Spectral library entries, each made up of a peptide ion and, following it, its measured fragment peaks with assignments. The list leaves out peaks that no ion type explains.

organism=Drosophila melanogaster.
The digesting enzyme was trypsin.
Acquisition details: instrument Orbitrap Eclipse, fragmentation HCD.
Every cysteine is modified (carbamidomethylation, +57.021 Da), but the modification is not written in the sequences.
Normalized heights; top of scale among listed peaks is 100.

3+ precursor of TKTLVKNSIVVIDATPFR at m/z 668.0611
158.093	3	y1-NH3
171.149	6	VV-CO internal
173.128	5	SI-CO internal
175.119	6	y1
185.165	9	LV-CO internal
187.144	5	TL-CO internal
197.128	3	TL-H2O internal
199.144	5	VV internal
201.123	5	SI internal
202.082	4	NS internal
212.139	6	b2-H2O
213.159	4	LV internal
215.139	5	TL internal
228.170	4	VK internal
229.118	6	ID internal
230.150	17	b2
315.166	5	NSI internal
331.198	3	b3
402.213	11	y3-NH3
419.240	20	y3
443.261	5	KNSI internal
444.282	6	b4
484.302	4	b9-H2O^2+
493.305	3	b9^2+
520.288	17	y4
525.340	5	b5-H2O
542.840	16	b10^2+
543.346	20	b5
573.315	4	y5-H2O
591.325	59	y5
592.374	10	b11^2+
639.911	3	b12-H2O^2+
671.439	3	b6
688.338	4	y6-H2O
706.351	100	y6
730.422	4	y13^2+
819.434	83	y7
872.520	7	b8
887.014	3	y16^2+
918.503	58	y8
967.592	5	b9-H2O
985.602	15	b9
1017.570	38	y9
1066.659	5	b10-H2O
1084.671	24	b10
1130.656	3	y10
1183.737	12	b11
1217.687	5	y11
1331.726	8	y12
Match probability: 99%

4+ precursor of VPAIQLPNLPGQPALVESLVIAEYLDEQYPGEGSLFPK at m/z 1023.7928
169.097	10	PA internal
226.155	6	y2-H2O
229.118	3	VE internal
244.165	27	y2
245.076	4	DE internal
268.166	3	b3
282.181	14	PAI internal
283.140	38	PGQ internal
293.113	4	EY internal
314.170	4	IAE internal
325.187	5	LPN internal
341.145	4	PGEG internal
353.254	3	a4
364.150	4	AEY internal
373.135	3	DEQ internal
381.250	6	b4
391.233	12	y3
392.181	4	YLD internal
410.240	9	PAIQ internal
429.233	4	LVES internal
451.230	7	PGQPA internal
466.247	15	y9^2+
492.280	4	b5-NH3
509.308	9	b5
510.294	8	PALVE internal
523.323	13	PAIQL internal
541.260	3	PGEGSL internal
564.311	5	PGQPAL internal
594.398	4	a6
597.322	3	PALVES internal
607.320	9	PNLPGQ internal
622.391	33	b6
648.370	11	y6
833.486	15	b8
913.474	3	y9-H2O
918.579	3	a9
929.547	6	b9-NH3
931.486	100	y9
946.569	70	b9
1094.548	24	y10
1100.647	4	b11
1205.577	3	y11-NH3
1211.679	4	b12-NH3
1222.608	7	y11
1228.701	38	b12
1351.647	7	y12
1396.794	3	b14
1466.677	17	y13
1509.868	5	b15
1579.762	6	y14
1580.759	7	y14 isotope
1742.815	5	y15
1942.897	4	y17
Match probability: 99%

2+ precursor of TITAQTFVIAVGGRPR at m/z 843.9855
173.092	21	TA internal
175.119	35	y1
187.144	100	a2
197.127	14	b2-H2O
215.139	50	b2
255.145	17	y2-NH3
272.172	45	y2
298.177	18	b3-H2O
301.150	19	TAQ internal
316.185	31	b3
387.227	21	b4
402.197	28	TAQT internal
525.288	42	y5-NH3
536.324	27	y10^2+
542.318	31	y5
624.361	24	y6-NH3
641.381	28	y6
686.394	27	y13^2+
695.393	44	y7-NH3
712.418	51	y7
736.918	64	y14^2+
808.477	62	y8-NH3
825.505	59	y8
834.981	54	precursor-H2O^2+
907.548	37	y9-NH3
924.573	61	y9
1054.612	45	y10-NH3
1071.639	47	y10
1155.665	59	y11-NH3
1172.685	69	y11
1283.717	24	y12-NH3
1300.735	33	y12
1415.790	39	b14
1455.801	35	y14-NH3
1472.823	40	y14
Match probability: 99%